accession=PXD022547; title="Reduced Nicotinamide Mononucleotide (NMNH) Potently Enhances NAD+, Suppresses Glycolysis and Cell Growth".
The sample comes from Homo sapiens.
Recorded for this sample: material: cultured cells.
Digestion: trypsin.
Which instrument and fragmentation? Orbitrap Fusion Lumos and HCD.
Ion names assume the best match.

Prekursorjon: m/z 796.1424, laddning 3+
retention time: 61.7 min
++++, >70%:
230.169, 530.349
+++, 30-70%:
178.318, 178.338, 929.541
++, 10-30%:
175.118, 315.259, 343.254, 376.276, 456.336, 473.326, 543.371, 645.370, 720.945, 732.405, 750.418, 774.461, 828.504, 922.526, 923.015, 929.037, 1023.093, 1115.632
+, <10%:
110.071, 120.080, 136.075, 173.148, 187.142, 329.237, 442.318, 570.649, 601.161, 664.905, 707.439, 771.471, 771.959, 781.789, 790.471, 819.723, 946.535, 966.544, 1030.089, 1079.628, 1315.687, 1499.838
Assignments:
230.169 whole tag
315.259 a1
343.254 b1
376.276 y1
456.336 b2
473.326 y2
530.349 y3
543.371 b3
645.370 y4
720.945 b9 2+
732.405 y5
771.471 b10 2+
790.471 p-NH3 3+
922.526 y13 2+
929.037 b13 2+
929.541 b13 2+ iso1
946.535 y7
Proposed sequence: [TMT6plex]-LLSPSNEK[TMT6plex]LTISN[Deamidated]GPK[TMT6plex]
Posterior probability: 0.99
Modifications: a TMT 6/10/11-plex tag on the N-terminus, a TMT 6/10/11-plex tag on K8, deamidation on N13 and a TMT 6/10/11-plex tag on K16
Formula: C98[13C]12H187N22[15N]3O32
Mass error: -1.4 ppm
Matched intensity: 60%
Cleavages seen: 10 of 15
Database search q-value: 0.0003
Protein match: Ubiquitin carboxyl-terminal hydrolase 10 (USP10, Q14694)
Organism: Homo sapiens
Residues whose order the peaks leave open: P4-L9